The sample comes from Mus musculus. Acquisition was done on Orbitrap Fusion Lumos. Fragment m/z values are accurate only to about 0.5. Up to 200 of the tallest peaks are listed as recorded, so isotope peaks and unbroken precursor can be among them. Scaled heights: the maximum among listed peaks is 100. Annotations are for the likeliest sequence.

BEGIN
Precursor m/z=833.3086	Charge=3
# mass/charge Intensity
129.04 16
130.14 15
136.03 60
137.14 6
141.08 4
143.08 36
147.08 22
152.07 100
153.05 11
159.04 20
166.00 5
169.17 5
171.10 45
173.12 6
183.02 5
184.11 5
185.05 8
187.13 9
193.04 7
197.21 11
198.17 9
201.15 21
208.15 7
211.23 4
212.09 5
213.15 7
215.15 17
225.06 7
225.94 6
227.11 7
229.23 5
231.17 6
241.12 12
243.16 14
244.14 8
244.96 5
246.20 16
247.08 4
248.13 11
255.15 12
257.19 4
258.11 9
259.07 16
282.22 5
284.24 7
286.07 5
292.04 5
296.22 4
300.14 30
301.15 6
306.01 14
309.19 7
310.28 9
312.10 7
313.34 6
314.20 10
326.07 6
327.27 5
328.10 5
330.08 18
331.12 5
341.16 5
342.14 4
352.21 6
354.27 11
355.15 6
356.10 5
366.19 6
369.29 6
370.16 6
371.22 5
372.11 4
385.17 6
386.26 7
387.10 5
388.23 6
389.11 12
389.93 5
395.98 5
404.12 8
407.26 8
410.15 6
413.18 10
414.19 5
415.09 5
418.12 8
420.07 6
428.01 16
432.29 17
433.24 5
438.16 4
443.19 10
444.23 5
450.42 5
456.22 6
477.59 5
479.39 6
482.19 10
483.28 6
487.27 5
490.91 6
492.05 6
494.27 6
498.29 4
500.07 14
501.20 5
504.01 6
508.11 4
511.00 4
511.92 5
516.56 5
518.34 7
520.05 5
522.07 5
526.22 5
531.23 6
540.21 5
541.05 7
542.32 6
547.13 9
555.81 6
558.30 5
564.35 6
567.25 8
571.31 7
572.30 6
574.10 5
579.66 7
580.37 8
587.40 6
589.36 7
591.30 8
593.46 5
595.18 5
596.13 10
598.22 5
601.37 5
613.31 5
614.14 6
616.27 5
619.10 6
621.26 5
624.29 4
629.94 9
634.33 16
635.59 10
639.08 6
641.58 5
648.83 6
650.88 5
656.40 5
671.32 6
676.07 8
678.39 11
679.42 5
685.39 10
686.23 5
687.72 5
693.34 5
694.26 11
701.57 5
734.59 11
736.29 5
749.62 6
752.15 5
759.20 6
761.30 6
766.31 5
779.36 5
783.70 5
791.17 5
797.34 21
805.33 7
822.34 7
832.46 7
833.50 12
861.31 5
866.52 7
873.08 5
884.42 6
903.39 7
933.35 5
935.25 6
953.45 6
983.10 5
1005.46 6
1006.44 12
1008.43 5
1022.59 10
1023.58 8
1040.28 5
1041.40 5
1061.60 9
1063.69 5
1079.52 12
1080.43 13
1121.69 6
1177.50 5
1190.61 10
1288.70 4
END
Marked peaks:
147.08,y1 +K
246.20,y2 +V
432.29,y3 +W
547.13,y4 +D
634.33,y5 +S
797.34,y6 +Y
884.42,y7 +S
171.10,b2 +VA
300.14,b3 +E
413.18,b4 +L
542.32,b5 +E
671.32,b6 +E
129.04,y1-H2O
953.45,y8-H3PO4
143.08,a2
136.03,Imm-Y
159.04,Imm-W
433.24,y3+i
First choice: VAELEEEQS[Phospho]QGS[Phospho]S[Phospho]SYSDWVK (leaning) / VAELEEEQS[Phospho]QGS[Phospho]SS[Phospho]YSDWVK (doubtful) / VAELEEEQSQGS[Phospho]S[Phospho]S[Phospho]YSDWVK (doubtful)
The peaks do not settle the modification site.